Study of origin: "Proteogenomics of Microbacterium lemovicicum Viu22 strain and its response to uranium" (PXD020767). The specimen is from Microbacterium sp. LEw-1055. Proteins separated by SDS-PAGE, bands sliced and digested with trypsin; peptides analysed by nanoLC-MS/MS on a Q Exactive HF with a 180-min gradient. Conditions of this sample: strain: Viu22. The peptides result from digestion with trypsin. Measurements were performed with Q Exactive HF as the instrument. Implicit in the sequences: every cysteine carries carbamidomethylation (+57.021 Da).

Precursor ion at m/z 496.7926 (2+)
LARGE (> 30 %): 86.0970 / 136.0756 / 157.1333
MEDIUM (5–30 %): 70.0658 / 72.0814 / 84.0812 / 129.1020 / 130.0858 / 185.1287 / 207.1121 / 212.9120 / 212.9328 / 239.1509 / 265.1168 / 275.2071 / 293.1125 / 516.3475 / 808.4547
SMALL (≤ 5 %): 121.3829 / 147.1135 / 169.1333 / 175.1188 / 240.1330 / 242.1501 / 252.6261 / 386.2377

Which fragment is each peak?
{"y1": 147.1135, "y2": 275.2071, "y4": 516.3475, "y6": 808.4547, "b2": 185.1287, "y1-H2O": 129.1020, "y1-NH3": 130.0858, "y3-NH3": 386.2377, "a2": 157.1333, "internal IQ": 242.1501, "internal YE-CO": 265.1168, "internal YE": 293.1125, "K-NH3 immonium": 84.0812, "L/I immonium": 86.0970, "Y immonium": 136.0756}

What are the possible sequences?
LAYEIQKK
Match confidence: almost certain

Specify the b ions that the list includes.
b2.

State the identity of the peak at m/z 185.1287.
The peak at m/z 185.1287 is the ion b2, which here means the first 2 residues (LA), charge 1+.

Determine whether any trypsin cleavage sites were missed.
Yes: after K7 (1 in all).

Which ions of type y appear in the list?
y1, y2, y4 and y6.